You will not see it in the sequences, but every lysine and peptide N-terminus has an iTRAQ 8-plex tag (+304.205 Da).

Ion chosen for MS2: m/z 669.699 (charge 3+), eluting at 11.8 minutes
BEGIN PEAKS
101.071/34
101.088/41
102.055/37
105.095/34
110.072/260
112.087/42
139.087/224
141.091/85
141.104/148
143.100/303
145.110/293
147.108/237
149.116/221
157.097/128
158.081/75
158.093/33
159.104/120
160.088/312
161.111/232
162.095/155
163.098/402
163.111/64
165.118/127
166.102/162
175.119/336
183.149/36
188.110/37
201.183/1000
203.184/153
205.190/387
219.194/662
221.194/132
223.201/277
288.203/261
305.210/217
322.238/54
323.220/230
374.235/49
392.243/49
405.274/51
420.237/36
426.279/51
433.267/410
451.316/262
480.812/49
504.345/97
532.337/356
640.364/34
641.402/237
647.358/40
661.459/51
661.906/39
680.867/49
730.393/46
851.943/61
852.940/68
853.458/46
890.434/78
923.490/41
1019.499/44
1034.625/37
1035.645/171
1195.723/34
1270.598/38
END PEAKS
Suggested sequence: KNHENEVMELR - 90%
Mods: only the fixed ones; Intensity explained: 13%; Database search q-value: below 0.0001
Peaks accounted for:
  175.119 y1
  288.203 y2
  647.358 y5
  890.434 y7
  1019.499 y8
  1270.598 y10
  426.279 b2(2+)
  680.867 b6(2+)
  158.093 y1-NH3
  851.943 b9-NH3(2+)
  102.055 E immonium
  110.072 H immonium
  112.087 R-NH3 immonium

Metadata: Derived from Acanthochromis polyacanthus. Experimental condition: material: whole brain; time: juvenile, 5 weeks old; extract: protein, tryptic peptides, SCX fractionated; mixed channels: control and elevated CO2 (short-term, long-term, inter-generational) for sensitive and tolerant parental phenotypes. Proteolysis was carried out with trypsin. Measured on Q Exactive HF.